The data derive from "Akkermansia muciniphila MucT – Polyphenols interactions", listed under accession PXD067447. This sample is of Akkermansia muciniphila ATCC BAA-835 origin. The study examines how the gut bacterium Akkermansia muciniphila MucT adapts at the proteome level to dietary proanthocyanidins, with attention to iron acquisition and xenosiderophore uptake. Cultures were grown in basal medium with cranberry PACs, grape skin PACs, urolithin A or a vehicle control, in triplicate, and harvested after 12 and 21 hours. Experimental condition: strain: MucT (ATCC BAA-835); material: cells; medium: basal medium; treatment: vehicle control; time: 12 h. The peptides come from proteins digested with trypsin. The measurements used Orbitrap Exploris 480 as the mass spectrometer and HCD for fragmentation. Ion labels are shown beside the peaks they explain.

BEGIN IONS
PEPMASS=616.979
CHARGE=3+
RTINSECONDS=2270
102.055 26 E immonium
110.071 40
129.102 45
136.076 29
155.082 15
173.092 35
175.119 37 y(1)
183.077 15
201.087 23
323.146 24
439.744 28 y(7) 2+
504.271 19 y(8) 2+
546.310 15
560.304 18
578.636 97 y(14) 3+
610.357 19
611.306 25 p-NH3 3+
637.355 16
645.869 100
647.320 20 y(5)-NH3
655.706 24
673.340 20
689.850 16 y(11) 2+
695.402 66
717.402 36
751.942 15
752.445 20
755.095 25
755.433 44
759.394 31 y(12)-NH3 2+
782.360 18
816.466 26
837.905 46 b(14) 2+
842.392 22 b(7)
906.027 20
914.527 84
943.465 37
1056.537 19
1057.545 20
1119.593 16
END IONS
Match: DAQRELEETLARFDR (90%)
Modifications: none; Calculated mass: 1847.9126 Da; Bond coverage: 5 of 14; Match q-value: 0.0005; Precursor neutral mass: 1847.915 Da